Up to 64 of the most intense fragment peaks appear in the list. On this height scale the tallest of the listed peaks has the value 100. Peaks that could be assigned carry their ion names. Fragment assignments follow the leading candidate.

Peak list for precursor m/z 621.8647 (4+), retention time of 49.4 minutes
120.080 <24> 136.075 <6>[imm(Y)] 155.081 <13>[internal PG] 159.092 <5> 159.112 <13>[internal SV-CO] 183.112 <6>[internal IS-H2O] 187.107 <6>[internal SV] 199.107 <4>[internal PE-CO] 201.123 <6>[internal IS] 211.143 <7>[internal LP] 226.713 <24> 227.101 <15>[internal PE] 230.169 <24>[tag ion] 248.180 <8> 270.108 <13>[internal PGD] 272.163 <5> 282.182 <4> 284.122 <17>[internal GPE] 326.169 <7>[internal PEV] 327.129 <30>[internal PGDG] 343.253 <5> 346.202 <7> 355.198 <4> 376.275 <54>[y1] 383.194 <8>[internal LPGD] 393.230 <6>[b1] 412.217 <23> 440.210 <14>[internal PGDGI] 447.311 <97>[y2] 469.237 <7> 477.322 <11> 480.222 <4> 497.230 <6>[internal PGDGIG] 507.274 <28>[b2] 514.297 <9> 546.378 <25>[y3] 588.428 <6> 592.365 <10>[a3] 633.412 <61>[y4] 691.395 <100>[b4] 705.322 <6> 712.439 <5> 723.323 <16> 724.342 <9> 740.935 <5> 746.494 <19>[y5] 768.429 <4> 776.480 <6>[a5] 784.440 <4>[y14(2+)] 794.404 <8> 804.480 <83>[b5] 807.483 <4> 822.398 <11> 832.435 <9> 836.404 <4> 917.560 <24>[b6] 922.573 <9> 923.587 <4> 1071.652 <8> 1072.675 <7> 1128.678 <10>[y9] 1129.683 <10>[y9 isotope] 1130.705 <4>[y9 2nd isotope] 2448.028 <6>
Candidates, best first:
  [TMT6plex]-YNIALLPGDGIGPEVISVAK[TMT6plex] 99%
Mods: a TMT 6/10/11-plex tag on the N-terminus and a TMT 6/10/11-plex tag on K20 | Theoretical neutral mass: 2483.4405 Da | Precursor error: -4.3 ppm | Matched intensity: 74% | Bond coverage: 11 of 19 | Order taken from the database: I3-A4, P7-I11, G12-V15

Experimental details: Biological source: Arabidopsis thaliana. Conditions of this sample: material: whole seedlings. The enzyme used for digestion was trypsin. Mass spectrometer: Q Exactive. Fragmentation method: HCD.